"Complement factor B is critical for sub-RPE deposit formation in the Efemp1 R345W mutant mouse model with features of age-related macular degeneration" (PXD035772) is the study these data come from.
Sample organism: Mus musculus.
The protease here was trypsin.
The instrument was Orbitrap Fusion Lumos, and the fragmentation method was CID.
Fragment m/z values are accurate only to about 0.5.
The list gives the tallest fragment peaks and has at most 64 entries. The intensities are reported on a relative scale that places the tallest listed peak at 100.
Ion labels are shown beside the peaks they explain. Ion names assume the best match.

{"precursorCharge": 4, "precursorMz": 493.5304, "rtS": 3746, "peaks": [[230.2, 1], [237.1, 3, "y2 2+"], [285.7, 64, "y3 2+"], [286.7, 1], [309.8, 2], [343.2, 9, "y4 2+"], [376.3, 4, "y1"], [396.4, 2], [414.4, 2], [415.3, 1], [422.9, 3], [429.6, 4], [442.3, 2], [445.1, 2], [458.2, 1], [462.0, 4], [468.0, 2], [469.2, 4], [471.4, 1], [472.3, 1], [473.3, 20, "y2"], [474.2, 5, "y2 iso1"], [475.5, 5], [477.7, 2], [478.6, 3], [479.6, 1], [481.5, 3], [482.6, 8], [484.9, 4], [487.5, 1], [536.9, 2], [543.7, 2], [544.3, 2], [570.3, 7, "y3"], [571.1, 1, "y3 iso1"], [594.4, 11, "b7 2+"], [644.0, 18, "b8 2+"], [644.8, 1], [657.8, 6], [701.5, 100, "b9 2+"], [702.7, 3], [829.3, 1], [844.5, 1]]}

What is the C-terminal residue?
It is lysine (K).

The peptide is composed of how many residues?
Number of residues: 12.

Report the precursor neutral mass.
M = (m/z − 1.00728) × 4 = 1970.092 Da.

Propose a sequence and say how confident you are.
[+229.1629]-K[+229.1629]GPSEDDVDPPK[+229.1629], probability 99%

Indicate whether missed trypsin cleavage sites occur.
After K1; 1 in total.

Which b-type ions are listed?
b7, b8 and b9.

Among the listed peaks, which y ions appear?
y1, y2, y3 and y4.

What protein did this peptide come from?
Nucleolar RNA helicase 2 (Ddx21, Q9JIK5), residues 61 to 72.